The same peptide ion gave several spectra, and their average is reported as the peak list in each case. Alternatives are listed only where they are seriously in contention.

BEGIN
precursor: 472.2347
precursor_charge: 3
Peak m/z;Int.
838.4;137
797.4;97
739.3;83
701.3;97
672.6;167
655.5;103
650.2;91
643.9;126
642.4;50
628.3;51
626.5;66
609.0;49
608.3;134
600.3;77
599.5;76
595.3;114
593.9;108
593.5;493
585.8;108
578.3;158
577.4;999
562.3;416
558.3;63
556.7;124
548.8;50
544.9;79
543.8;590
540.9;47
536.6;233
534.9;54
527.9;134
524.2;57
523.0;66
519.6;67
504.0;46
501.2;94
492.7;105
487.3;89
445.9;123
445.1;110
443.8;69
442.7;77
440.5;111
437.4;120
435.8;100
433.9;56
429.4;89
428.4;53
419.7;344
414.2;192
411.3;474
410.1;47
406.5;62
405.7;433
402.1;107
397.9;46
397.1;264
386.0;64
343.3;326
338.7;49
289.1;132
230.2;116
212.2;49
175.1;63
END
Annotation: y(1) 175.1, b(2)-H2O 212.2, b(2) 230.2, y(6) 2+ 338.7, y(3) 343.3, y(4) 414.2, b(7) 2+ 419.7, b(8) 2+ 501.2, b(9)-H2O 2+ 527.9, y(9) 2+ 543.8, y(5) 577.4, y(5) isotope 578.3, y(10) 2+ 593.5, b(5)-H2O 608.3, b(6) 739.3, b(7) 838.4
Rank 1: DNVC(cam)HLVYAPAR [secure]
Modifications: carbamidomethylation on C4 | Elemental formula: C61H95N19O18S | Backbone bonds with an ion: 7 of 11 | Protein match: Phosphoribosylaminoimidazole carboxylase (ade6, P15567) | Residues: 212-223 | Order not fixed by the main ion series: D1-N2, C4-L6, P10-A11

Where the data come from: The sample was taken from Schizosaccharomyces pombe. Fragmentation was done with CID. The fragment scans are low resolution (about ±0.5 m/z).